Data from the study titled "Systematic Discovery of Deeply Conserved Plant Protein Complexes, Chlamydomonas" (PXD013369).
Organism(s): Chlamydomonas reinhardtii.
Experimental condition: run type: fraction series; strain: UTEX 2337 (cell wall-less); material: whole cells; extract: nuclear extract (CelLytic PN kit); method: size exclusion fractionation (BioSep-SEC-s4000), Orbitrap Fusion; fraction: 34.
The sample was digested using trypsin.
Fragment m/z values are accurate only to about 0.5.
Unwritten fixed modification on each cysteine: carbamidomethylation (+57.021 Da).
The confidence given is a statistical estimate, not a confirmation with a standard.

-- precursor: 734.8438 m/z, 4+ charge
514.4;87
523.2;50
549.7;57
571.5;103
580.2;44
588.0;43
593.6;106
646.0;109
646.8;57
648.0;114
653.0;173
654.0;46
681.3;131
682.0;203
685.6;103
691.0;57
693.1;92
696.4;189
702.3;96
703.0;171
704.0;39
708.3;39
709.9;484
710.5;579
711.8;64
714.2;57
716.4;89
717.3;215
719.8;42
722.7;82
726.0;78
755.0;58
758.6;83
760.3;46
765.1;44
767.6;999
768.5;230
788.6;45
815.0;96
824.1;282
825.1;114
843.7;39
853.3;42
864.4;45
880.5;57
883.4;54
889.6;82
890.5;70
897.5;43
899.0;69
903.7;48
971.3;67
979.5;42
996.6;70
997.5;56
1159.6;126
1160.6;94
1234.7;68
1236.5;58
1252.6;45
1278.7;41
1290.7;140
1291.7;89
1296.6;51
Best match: LDYTENFLYMLDGGYNPQYRPNPR [99%]
Molecular formula: C133H190N34O40S | Calculated mass: 2935.3599 Da | Precursor mass error: -4.7 ppm | Matched intensity: 49% | Bonds covered: 10 of 23 | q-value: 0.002 | From protein: Citrate synthase (CHLRE_03g149100v5, A0A2K3DVJ7) | Residues: 234-257
Matched peaks: {"y8^2+": 514.4, "y9^2+": 571.5, "y15^3+": 593.6, "b10^2+": 646.0, "y16^3+": 648.0, "y10^2+": 653.0, "y11^2+": 681.3, "y17^3+": 685.6, "y12^2+": 709.9, "y13^2+": 767.6, "b13^2+": 788.6, "y14-H2O^2+": 815.0, "y14^2+": 824.1, "b7": 883.4, "y15^2+ or b15-H2O^2+": 889.6, "b8-NH3": 979.5, "b8": 996.6, "b8 13C": 997.5, "b9": 1159.6, "b9 13C": 1160.6, "b10": 1290.7, "b10 13C": 1291.7}